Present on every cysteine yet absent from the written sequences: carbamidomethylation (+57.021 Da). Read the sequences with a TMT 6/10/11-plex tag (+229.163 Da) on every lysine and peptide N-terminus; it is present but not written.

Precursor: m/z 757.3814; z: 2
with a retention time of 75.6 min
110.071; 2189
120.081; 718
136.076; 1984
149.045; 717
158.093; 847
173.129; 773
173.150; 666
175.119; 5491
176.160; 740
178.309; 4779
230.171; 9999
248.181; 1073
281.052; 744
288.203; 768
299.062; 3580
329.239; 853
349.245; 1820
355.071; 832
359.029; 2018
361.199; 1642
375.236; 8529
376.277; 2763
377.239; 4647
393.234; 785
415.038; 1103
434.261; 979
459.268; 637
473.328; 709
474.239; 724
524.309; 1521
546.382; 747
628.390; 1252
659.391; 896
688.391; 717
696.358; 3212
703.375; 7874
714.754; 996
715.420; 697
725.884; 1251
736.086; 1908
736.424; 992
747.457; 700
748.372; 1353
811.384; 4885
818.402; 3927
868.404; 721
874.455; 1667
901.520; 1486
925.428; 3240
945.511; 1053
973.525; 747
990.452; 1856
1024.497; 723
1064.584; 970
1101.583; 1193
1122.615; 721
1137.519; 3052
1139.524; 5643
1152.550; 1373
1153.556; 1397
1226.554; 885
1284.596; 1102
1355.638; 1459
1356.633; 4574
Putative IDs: {"FFGDDGGVDSIR": "near certain"}
Precursor error: +4.7 ppm
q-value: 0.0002
Observed mass: 1512.748 Da
Order taken from the database: G3-D4
Peak labels:
y1 175.119
y2 288.203
y3 375.236
y7 703.375
y8 818.402
y10 990.452
y11 1137.519
b1 377.239
b2 524.309
b4 696.358
b5 811.384
b6 868.404
b7 925.428
b8 1024.497
b9 1139.524
b10 1226.554
y1-NH3 158.093
a1 349.245
precursor-H2O(2+) 748.372
imm(F) 120.081
tag ion 230.171

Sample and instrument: Species sampled: Arabidopsis thaliana. The proteins were cleaved with trypsin. Instrument = Orbitrap Fusion Lumos; fragmentation = HCD.